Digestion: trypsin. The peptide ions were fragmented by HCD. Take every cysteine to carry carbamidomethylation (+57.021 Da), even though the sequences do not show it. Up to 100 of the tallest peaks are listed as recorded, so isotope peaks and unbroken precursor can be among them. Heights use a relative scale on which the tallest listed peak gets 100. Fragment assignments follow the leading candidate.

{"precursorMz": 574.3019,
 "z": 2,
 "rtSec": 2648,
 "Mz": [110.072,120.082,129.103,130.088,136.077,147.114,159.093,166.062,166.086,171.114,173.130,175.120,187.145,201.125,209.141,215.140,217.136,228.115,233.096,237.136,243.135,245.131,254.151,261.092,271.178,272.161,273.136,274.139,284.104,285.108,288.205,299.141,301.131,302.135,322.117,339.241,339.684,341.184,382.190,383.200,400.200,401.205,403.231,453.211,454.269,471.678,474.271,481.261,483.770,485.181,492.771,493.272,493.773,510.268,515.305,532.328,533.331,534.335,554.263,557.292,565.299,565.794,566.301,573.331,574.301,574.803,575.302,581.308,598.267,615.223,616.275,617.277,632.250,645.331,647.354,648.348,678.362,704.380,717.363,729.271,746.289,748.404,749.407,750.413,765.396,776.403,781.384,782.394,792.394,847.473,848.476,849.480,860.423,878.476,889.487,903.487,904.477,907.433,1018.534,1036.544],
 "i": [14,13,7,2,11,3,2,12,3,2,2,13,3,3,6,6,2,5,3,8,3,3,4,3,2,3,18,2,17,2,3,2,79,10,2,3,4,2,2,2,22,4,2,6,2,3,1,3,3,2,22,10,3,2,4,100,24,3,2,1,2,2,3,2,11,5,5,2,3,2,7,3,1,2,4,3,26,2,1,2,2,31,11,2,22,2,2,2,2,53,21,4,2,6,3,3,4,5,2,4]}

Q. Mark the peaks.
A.
imm(H) 110.072
imm(F) 120.082
imm(Y) 136.077
VT-28 internal 173.130
y1 175.120
VT internal 201.125
HV-28 internal 209.141
PF-28 internal 217.136
HV internal 237.136
PF internal 245.131
y2-17 271.178
a2 273.136
a2 isotope 274.139
y2 288.205
b2 301.131
b2 isotope 302.135
b3-18 382.190
b3 400.200
b3 isotope 401.205
HVTD internal 453.211
y8^2+ 492.771
y8^2+ isotope 493.272
y8^2+ 2nd isotope 493.773
y4-17 515.305
y4 532.328
y4 isotope 533.331
y4 2nd isotope 534.335
precursor-18^2+ 565.299
precursor^2+ 574.301
precursor^2+ isotope 574.803
precursor^2+ 2nd isotope 575.302
b5-18 598.267
b5 616.275
b5 isotope 617.277
y5 647.354
y6 748.404
y6 isotope 749.407
y6 2nd isotope 750.413
y7 847.473
y7 isotope 848.476
y7 2nd isotope 849.480

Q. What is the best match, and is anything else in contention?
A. YHVTDPFIR
Certainty: 99%

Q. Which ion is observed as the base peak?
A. m/z 532.328 is due to y4, that is, the last 4 residues (PFIR), charge 1+.

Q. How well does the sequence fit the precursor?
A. That is an error of +6.1 ppm, since the calculated m/z is 574.2984.